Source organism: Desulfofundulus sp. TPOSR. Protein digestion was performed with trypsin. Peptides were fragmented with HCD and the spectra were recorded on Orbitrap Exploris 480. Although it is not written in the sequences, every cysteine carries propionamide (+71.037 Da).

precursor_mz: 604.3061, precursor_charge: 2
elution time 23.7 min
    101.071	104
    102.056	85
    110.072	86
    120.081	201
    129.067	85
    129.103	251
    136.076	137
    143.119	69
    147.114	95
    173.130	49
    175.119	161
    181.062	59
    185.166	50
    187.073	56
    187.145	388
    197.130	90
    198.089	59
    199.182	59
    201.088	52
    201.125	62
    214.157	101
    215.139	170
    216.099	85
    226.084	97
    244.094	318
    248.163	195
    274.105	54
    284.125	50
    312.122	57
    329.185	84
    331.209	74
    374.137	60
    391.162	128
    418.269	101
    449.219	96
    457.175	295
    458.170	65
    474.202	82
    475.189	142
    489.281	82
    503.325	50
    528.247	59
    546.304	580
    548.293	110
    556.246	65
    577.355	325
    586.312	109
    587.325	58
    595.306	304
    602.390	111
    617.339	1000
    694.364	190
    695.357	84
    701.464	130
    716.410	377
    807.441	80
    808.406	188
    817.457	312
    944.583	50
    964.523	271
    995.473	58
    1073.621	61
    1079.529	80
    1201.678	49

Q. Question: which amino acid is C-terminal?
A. Arginine [R].

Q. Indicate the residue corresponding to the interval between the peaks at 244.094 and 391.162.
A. The gap is 147.068, which matches phenylalanine (F), residue mass 147.068.

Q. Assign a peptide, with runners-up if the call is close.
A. QDFTVAGGSLGR
Reliability: 90%

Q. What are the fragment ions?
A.
* 101.071 = a1
* 120.081 = immonium F
* 129.067 = int. AG
* 173.130 = int. TV-CO
* 175.119 = y1
* 201.125 = int. TV
* 216.099 = a2
* 226.084 = b2-H2O
* 244.094 = b2
* 329.185 = int. TVAG
* 374.137 = b3-NH3
* 391.162 = b3
* 474.202 = b4-H2O
* 475.189 = b4-NH3
* 489.281 = y5
* 546.304 = y6
* 595.306 = parent-H2O 2+
* 617.339 = y7
* 716.410 = y8
* 817.457 = y9
* 964.523 = y10

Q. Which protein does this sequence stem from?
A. Methylmalonyl-CoA carboxyltransferase (GFC01_09020, A0A6N7IQU9, Desulfofundulus thermobenzoicus), residues 89 to 100 (shared; other genes: 1).

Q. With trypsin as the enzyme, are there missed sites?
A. Missed sites: 0.